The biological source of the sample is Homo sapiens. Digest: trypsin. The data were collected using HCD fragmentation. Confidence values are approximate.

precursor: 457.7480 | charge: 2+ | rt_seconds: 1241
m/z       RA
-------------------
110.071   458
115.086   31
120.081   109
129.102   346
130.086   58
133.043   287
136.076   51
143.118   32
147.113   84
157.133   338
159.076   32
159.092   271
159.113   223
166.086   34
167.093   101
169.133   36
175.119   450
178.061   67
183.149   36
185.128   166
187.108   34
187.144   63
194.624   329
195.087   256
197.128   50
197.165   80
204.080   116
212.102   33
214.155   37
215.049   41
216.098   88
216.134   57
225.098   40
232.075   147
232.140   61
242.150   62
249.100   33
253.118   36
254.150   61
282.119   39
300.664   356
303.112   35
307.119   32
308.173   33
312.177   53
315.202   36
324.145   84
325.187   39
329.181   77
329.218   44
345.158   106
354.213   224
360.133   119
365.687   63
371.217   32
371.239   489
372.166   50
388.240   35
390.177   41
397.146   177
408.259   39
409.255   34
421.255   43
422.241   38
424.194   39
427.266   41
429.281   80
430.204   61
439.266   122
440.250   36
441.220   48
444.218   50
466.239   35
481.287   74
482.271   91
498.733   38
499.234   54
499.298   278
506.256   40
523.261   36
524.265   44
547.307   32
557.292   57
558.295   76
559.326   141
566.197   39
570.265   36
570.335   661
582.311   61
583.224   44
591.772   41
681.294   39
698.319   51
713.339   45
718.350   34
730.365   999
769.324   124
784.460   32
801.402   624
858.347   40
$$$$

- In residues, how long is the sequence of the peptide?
  It contains 8 residues.

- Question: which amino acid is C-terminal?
  Arginine (R).

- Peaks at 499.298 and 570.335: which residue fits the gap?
  The separation is 71.037, consistent with alanine (A) at residue mass 71.037.

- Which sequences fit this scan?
  LAC[Carbamidomethyl]AQPVR
Probability correct: 99%

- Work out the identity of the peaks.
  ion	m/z
y6	730.365
y5	570.335
y7	801.402
y3	371.239
y1	175.119
a2	157.133
immonium C(cam)	133.043
y4	499.298
y3-NH3	354.213
b2	185.128
internal C[Carbamidomethyl]AQ	360.133
b3	345.158
y4-NH3	482.271
y4-H2O	481.287
y6++	365.687
y6-NH3	713.339
internal QPV	325.187
internal AC[Carbamidomethyl]A	303.112